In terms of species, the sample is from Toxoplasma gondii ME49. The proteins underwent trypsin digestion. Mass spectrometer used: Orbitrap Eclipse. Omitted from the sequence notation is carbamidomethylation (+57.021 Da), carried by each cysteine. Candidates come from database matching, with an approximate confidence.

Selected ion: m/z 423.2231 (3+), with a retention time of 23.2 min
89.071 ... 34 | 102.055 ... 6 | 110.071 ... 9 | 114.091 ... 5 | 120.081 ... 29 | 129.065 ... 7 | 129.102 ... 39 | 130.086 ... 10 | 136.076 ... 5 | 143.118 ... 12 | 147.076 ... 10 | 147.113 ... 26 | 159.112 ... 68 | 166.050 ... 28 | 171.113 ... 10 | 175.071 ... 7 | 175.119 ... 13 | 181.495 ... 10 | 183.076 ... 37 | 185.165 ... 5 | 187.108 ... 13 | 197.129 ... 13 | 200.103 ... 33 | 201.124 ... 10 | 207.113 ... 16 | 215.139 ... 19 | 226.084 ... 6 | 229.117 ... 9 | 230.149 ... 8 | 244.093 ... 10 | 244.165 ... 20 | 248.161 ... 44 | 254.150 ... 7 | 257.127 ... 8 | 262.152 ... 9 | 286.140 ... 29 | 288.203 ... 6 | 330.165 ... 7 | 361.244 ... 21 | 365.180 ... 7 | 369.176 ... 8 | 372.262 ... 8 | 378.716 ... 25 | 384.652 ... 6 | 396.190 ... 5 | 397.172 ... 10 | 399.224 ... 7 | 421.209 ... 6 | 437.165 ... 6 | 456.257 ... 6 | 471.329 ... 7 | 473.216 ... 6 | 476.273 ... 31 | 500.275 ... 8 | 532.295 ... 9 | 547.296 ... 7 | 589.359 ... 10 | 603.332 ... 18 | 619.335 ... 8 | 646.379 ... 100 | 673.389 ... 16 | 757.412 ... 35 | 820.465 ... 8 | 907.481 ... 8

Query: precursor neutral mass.
Subtract 1.00728 from the m/z and multiply the result by 3: 1266.647 Da.

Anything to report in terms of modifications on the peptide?
Negative.

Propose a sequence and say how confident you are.
SVSSSFSDVKPK
Confidence: 0.99
Not ruled out: none

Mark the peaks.
m/z 159.11: a2+
m/z 129.10: y1-H2O+
m/z 120.08: F immonium
m/z 147.11: y1+
m/z 244.17: y2+
m/z 673.39: y6+
m/z 187.11: b2+
m/z 130.09: y1-NH3+
m/z 820.47: y7+
m/z 372.26: y3+
m/z 907.48: y8+
m/z 471.33: y4+
m/z 437.17: internal SFSD
Likely interfering peptide: AQGIDLTK (2+), giving b2+ 200.10, y2+ 248.16, y3+ 361.24, y4+ 476.27, y5+ 589.36, y6+ 646.38